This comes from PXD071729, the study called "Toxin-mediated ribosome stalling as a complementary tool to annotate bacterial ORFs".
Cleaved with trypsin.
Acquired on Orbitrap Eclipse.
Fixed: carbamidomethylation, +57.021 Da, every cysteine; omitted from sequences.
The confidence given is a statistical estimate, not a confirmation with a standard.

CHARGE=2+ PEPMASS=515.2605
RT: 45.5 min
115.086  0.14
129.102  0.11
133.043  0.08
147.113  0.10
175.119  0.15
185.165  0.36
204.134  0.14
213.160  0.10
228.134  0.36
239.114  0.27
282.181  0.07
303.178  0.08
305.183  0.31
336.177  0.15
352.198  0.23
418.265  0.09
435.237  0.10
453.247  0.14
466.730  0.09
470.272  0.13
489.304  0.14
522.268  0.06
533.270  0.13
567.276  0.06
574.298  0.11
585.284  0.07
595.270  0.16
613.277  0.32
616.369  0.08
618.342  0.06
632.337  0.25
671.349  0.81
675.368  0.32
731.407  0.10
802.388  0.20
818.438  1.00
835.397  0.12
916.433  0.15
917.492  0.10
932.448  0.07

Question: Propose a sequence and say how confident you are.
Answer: INMPQAAER
Conf.: near certain
Competing matches: none

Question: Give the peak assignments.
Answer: y1 = 175.119 | b2 = 228.134 | y6++ = 336.177 | y5 = 574.298 | y6 = 671.349 | y7 = 802.388 | y8 = 916.433
Probable second peptide in the scan: THLTCPCGEAITGK/3 at m/z 515.58, with y1 = 147.113 | y2 = 204.134 | b2 = 239.114 | y3 = 305.183 | b3 = 352.198 | y4 = 418.265 | b4 = 453.247 | y5 = 489.304 | b5 = 613.277 | y6 = 618.342 | y7 = 675.368 | y8 = 835.397 | y9 = 932.448